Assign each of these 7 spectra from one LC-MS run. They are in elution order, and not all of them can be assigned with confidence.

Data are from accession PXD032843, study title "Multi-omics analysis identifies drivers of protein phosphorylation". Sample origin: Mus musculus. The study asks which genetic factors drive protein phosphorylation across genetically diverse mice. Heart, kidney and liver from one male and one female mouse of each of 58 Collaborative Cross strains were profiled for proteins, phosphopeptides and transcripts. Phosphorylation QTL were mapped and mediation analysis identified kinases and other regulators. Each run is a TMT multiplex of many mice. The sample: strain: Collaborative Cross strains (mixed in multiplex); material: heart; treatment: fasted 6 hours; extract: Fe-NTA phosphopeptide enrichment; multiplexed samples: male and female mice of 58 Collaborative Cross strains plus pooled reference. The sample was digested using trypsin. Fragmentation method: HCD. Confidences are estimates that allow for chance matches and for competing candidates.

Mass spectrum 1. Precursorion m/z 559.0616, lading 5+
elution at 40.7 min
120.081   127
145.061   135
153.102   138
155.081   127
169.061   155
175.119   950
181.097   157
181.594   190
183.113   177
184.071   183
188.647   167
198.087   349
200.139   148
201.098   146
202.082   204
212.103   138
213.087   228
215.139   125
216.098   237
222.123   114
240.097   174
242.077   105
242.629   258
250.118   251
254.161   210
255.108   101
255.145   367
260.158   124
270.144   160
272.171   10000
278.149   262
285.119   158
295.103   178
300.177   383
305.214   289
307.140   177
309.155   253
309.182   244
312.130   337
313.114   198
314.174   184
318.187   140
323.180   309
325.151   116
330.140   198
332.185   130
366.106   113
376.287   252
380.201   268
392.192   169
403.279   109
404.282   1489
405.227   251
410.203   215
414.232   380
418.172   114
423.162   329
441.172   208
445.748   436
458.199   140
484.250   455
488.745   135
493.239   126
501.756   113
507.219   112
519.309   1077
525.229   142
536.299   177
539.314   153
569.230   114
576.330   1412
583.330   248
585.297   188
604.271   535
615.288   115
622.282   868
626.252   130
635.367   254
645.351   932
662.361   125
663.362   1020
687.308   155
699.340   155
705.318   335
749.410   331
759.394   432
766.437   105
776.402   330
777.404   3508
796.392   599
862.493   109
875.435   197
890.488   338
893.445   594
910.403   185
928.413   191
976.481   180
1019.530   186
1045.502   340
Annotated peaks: y1 at 175.119 | y2 at 272.171 | y4 at 484.250 | y4²⁺ at 242.629 | y5 at 585.297 | y6 at 699.340 | y7 at 796.392 | y8 at 893.445 | b1 at 404.282 | b2 at 519.309 | b3 at 576.330 | b4 at 663.362 | b5 at 777.404 | b6 at 890.488 | b7 at 1019.530 | y2-H2O at 254.161 | y2-NH3 at 255.145 | y8-H2O at 875.435 | y9-H3PO4 at 976.481 | y9-H3PO4²⁺ at 488.745 | b4-H2O at 645.351 | b5-H2O at 759.394 | a1 at 376.287 | a4 at 635.367 | a5 at 749.410 | a6 at 862.493 | internal GS at 145.061 | internal GP at 155.081 | internal SN-H2O at 184.071 | internal SQ-H2O at 198.087 | internal SN at 202.082 | internal PN at 212.103 | internal PD at 213.087 | internal SQ at 216.098 | internal PPN at 309.155 | internal GGSQ at 330.140 | internal PST(ph) at 366.106 | internal PPNT at 410.203 | internal PNTPD at 525.229 | internal PPNTPD at 622.282 | intact tag at 305.214
Candidate sequences:
1) (tmtpro)-VDGSNLEGGSQQGPST(ph)PPNTPDPR [95%]
Formula: C106[13C]7H181N32[15N]2O46P
Backbone bonds with an ion: 14 of 23
Observed mass: 2790.272 Da

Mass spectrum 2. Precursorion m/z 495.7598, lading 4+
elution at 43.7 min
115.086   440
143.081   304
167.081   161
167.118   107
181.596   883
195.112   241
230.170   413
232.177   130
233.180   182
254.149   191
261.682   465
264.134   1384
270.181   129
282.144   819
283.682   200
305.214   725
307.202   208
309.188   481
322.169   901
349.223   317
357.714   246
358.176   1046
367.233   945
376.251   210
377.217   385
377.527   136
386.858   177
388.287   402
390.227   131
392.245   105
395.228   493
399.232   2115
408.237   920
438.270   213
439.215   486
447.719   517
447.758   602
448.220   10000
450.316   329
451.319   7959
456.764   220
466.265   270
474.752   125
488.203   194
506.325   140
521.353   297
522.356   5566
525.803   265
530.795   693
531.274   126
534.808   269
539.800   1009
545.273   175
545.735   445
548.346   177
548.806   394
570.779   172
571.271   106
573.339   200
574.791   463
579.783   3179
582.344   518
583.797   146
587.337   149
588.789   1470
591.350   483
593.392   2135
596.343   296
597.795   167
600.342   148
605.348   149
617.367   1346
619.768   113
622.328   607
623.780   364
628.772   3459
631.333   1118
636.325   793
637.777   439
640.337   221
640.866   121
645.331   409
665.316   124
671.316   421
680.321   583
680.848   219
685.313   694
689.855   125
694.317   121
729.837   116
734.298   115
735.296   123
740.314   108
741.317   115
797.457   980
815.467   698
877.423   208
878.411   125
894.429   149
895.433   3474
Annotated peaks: y1 at 451.319 | y2 at 522.356 | y2²⁺ at 261.682 | y3 at 593.392 | b1 at 392.245 | b2 at 548.346 | b3²⁺ at 358.176 | b6²⁺ at 545.735 | b8²⁺ at 637.777 | b9²⁺ at 694.317 | b10²⁺ at 729.837 | b3-H3PO4 at 617.367 | b3-H3PO4²⁺ at 309.188 | b4-H3PO4²⁺ at 357.714 | b5-H3PO4 at 895.433 | b5-H3PO4²⁺ at 448.220 | b5-H2O²⁺ at 488.203 | b7-H3PO4²⁺ at 545.273 | b8-H3PO4²⁺ at 588.789 | b8-H2O²⁺ at 628.772 | b9-H3PO4²⁺ at 645.331 | b9-H2O²⁺ at 685.313 | b10-H3PO4²⁺ at 680.848 | internal AA-CO at 115.086 | internal AA at 143.081 | internal PP-CO at 167.118 | internal PP at 195.112 | internal PPS-H2O at 264.134 | internal PPS at 282.144 | internal PPSI at 395.228 | internal PPSIA at 466.265 | intact tag at 305.214
Candidate sequences:
1) (tmtpro)-SRS(ph)PT(ph)PPSIAAK(tmtpro) [90%]
2) (tmtpro)-SRS(ph)PTPPS(ph)IAAK(tmtpro) [5%]
Formula: C68[13C]14H142N18[15N]4O29P2
Backbone bonds with an ion: 8 of 11
Observed mass: 1979.010 Da

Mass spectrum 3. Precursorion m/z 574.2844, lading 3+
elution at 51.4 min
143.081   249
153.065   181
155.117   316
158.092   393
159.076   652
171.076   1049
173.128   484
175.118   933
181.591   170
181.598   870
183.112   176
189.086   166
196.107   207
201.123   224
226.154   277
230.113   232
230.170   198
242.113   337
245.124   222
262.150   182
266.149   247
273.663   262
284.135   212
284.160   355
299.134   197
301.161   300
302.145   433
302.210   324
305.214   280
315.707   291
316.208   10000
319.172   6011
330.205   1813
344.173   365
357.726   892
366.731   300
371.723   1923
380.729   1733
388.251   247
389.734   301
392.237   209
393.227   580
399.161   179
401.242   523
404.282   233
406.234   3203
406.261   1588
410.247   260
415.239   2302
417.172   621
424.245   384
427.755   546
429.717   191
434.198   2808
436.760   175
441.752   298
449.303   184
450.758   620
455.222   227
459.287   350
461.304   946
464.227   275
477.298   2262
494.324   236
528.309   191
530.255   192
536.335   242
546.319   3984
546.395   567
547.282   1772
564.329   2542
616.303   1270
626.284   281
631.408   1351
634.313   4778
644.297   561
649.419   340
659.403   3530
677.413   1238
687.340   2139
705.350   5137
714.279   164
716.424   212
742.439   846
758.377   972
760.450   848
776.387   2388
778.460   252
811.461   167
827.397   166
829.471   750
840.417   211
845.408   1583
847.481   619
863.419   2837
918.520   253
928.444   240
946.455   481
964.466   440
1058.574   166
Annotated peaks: y1 at 175.118 | y2 at 262.150 | y3 at 319.172 | y4 at 434.198 | y5 at 547.282 | y6 at 634.313 | y7 at 705.350 | y8 at 776.387 | y9 at 863.419 | y10 at 964.466 | b1 at 406.261 | b2 at 477.298 | b3 at 644.297 | y1-NH3 at 158.092 | y2-NH3 at 245.124 | y3-H2O at 301.161 | y3-NH3 at 302.145 | y4-NH3 at 417.172 | y5-NH3 at 530.255 | y7-H2O at 687.340 | y7-H2O²⁺ at 344.173 | y8-H2O at 758.377 | y9-H2O at 845.408 | y10-H2O at 946.455 | b2-H2O at 459.287 | b3-H3PO4 at 546.319 | b3-H2O at 626.284 | b4-H3PO4 at 659.403 | b5-H3PO4 at 760.450 | b5-H2O at 840.417 | b6-H3PO4 at 847.481 | b7-H3PO4 at 918.520 | a2 at 449.303 | a3 at 616.303 | internal AA at 143.081 | internal SA at 159.076 | internal TS-H2O at 171.076 | internal SI-CO at 173.128 | internal SI-H2O at 183.112 | internal TS at 189.086 | internal SI at 201.123 | internal SAA at 230.113 | intact tag at 305.214
Candidate sequences:
1) (tmtpro)-TAS(ph)LTSAASIDGSR [98%]
Formula: C61[13C]7H119N18[15N]2O29P
Backbone bonds with an ion: 13 of 13
Observed mass: 1719.831 Da

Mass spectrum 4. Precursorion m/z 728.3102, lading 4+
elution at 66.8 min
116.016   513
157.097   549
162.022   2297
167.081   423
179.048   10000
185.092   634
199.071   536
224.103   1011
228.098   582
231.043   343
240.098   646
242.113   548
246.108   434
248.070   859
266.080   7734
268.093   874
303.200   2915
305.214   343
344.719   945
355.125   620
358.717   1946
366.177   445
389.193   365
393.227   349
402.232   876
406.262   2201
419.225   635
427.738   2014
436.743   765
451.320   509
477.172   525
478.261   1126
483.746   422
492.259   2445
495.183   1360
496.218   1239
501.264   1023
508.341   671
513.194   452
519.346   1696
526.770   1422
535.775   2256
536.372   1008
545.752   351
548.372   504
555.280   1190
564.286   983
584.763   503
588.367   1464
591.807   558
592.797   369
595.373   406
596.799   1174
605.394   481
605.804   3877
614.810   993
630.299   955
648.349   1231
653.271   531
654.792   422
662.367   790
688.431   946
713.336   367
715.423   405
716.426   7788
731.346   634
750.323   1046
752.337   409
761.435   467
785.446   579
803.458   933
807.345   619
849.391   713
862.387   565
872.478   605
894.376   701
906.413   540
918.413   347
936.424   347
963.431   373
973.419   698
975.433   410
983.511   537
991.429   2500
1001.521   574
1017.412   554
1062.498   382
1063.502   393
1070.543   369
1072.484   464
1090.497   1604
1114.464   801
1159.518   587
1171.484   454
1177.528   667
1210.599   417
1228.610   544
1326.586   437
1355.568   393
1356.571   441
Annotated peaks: y1 at 179.048 | y2 at 266.080 | y9 at 1017.412 | y10 at 1114.464 | y11 at 1171.484 | y13 at 1355.568 | b1 at 406.262 | b2 at 519.346 | y2-H2O at 248.070 | b3-H3PO4 at 588.367 | b4-H3PO4 at 716.426 | b5-H3PO4 at 803.458 | internal PSG-H2O at 224.103 | internal SGT-H2O at 228.098 | internal PSG at 242.113 | internal SGT at 246.108 | internal PPGH at 389.193 | internal PGHTME at 653.271 | intact tag at 305.214 | y13 isotope at 1356.571
Candidate sequences:
1) (tmtpro)-TLS(ph)QSS(ph)ESGTLPSGPPGHTMEVSC(cam) [50%]
2) (tmtpro)-TLS(ph)QSSES(ph)GTLPSGPPGHTMEVSC(cam) [20%]
3) (tmtpro)-TLS(ph)QSSESGT(ph)LPSGPPGHTMEVSC(cam) [10%]
Observed mass: 2909.212 Da

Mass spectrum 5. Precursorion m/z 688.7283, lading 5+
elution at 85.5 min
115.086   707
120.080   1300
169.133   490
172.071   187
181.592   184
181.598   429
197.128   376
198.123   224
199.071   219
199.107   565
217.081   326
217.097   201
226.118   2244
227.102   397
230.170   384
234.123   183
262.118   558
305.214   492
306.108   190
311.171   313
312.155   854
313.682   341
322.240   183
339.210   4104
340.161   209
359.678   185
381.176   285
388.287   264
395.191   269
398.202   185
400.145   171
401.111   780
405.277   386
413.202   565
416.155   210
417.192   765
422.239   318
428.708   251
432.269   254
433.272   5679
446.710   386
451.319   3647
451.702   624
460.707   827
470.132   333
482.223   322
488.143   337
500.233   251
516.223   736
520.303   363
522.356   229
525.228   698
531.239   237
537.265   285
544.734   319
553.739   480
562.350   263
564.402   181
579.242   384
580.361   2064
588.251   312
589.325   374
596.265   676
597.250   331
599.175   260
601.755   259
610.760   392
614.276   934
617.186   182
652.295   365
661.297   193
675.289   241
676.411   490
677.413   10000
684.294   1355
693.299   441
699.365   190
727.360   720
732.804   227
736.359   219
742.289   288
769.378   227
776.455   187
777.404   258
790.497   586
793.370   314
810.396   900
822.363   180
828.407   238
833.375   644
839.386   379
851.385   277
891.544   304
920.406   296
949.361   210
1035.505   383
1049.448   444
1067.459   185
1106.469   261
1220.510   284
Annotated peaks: y1 at 451.319 | y2 at 580.361 | y3 at 677.413 | y3²⁺ at 339.210 | y4 at 790.497 | y5 at 891.544 | b1 at 433.272 | b2 at 520.303 | b5 at 949.361 | y2-H2O at 562.350 | b3-H3PO4 at 589.325 | b4-H3PO4 at 736.359 | b5-H3PO4 at 851.385 | b7-H3PO4 at 1067.459 | a1 at 405.277 | internal PV-CO at 169.133 | internal GN at 172.071 | internal PV at 197.128 | internal PQ-CO at 198.123 | internal SE-H2O at 199.071 | internal PE-CO at 199.107 | internal SE at 217.081 | internal PQ at 226.118 | internal PE at 227.102 | internal NF-CO at 234.123 | internal NF at 262.118 | internal PVD at 312.155 | internal NPQ at 340.161 | internal PVDT at 413.202 | internal PQPV at 422.239 | internal PVDTS at 500.233 | internal PQPVD at 537.265 | internal PVDTSN at 614.276 | imm(F) at 120.080 | intact tag at 305.214
Candidate sequences:
1) (tmtpro)-QSS(ph)M(ox)DSEGNFNPQPVDTSNITIPEK(tmtpro) [85%]
Formula: C130[13C]14H230N33[15N]4O55PS
Backbone bonds with an ion: 8 of 24
Observed mass: 3438.605 Da

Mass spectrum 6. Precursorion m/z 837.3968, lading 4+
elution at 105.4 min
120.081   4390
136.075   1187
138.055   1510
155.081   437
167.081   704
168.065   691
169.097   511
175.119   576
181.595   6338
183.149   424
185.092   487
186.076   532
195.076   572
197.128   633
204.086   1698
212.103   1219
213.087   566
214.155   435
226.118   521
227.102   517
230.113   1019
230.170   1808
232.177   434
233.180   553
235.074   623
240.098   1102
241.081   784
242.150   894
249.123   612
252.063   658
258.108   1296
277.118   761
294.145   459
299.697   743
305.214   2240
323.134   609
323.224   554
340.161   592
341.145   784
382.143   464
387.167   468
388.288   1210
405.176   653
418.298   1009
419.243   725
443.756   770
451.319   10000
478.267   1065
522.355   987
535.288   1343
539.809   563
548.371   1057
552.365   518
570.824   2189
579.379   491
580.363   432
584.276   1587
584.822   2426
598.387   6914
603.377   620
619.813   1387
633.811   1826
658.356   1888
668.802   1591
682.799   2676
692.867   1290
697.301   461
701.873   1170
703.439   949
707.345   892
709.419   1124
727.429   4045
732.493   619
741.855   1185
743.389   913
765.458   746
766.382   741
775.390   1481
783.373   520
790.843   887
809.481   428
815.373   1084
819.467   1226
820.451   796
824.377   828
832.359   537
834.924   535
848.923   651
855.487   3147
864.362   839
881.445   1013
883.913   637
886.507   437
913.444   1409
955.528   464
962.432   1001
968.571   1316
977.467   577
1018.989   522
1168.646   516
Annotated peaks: y1 at 451.319 | y2 at 598.387 | y2²⁺ at 299.697 | y3 at 727.429 | y4 at 855.487 | y5 at 968.571 | b3 at 703.439 | b9²⁺ at 682.799 | y3-H2O at 709.419 | y4-H2O²⁺ at 419.243 | y6-H2O²⁺ at 539.809 | b6-H3PO4 at 886.507 | b6-H3PO4²⁺ at 443.756 | b8-H3PO4²⁺ at 584.276 | b9-H3PO4²⁺ at 633.811 | b10-H3PO4²⁺ at 707.345 | b11-H2O²⁺ at 790.843 | b12-H3PO4²⁺ at 824.377 | b12-H2O²⁺ at 864.362 | b14-H3PO4²⁺ at 962.432 | internal FSM(ox) at 382.143 | internal FEQ-H2O at 387.167 | internal FEQ at 405.176 | imm(F) at 120.081 | intact tag at 305.214
Candidate sequences:
1) (tmtpro)-RIEGGS(ph)S(ph)NVFSM(ox)FEQTQIQEFK(tmtpro) [99%]
Formula: C128[13C]14H224N32[15N]4O50P2S
Backbone bonds with an ion: 7 of 21
Observed mass: 3345.558 Da

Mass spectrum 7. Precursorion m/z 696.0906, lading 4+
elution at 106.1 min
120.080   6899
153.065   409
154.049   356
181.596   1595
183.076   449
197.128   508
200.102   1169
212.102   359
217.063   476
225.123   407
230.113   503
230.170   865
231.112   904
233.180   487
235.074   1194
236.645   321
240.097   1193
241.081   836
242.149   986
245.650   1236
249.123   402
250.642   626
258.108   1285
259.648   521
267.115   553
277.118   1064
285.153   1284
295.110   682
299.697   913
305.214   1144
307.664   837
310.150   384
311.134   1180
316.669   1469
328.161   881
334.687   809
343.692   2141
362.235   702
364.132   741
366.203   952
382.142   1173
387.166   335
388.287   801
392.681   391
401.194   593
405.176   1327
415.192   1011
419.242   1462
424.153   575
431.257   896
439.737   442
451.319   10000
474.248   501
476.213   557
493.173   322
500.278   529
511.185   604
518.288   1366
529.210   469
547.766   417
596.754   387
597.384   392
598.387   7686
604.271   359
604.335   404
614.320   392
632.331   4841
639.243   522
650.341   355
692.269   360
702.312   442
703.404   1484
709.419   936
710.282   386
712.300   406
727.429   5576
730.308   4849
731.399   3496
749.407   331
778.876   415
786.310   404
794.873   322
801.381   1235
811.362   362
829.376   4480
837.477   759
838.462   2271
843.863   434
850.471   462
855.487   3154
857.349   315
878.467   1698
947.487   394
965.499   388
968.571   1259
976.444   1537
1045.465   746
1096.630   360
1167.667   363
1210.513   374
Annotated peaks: y1 at 451.319 | y2 at 598.387 | y2²⁺ at 299.697 | y3 at 727.429 | y4 at 855.487 | y5 at 968.571 | y6 at 1096.630 | y7 at 1167.667 | b1 at 362.235 | b4 at 730.308 | b5 at 829.376 | b6 at 976.444 | b8 at 1210.513 | y3-H2O at 709.419 | y4-H2O at 837.477 | y4-NH3 at 838.462 | y4-H2O²⁺ at 419.242 | b2-H3PO4 at 431.257 | b3-H3PO4 at 518.288 | b4-H3PO4 at 632.331 | b4-H2O at 712.300 | b5-H3PO4 at 731.399 | b5-H2O at 811.362 | b6-H3PO4 at 878.467 | b7-H3PO4 at 965.499 | b7-H2O at 1045.465 | a4 at 702.312 | a5 at 801.381 | internal QA at 200.102 | internal SM(ox)-H2O at 217.063 | internal EQ-CO at 230.113 | internal SM(ox) at 235.074 | internal EQ-H2O at 240.097 | internal QI at 242.149 | internal FE-CO at 249.123 | internal EQ at 258.108 | internal M(ox)F-CO at 267.115 | internal FE at 277.118 | internal M(ox)F at 295.110 | internal QAQ at 328.161 | internal FSM(ox)-H2O at 364.132 | internal FSM(ox) at 382.142 | internal FEQ-H2O at 387.166 | internal FEQ at 405.176 | internal M(ox)FE at 424.153 | internal FEQA at 476.213 | internal SM(ox)FE at 511.185 | internal FSM(ox)F at 529.210 | imm(F) at 120.080 | intact tag at 305.214
Candidate sequences:
1) (tmtpro)-GS(ph)SNVFSM(ox)FEQAQIQEFK(tmtpro) [95%]
Formula: C108[13C]14H188N25[15N]4O40PS
Backbone bonds with an ion: 12 of 17
Observed mass: 2780.333 Da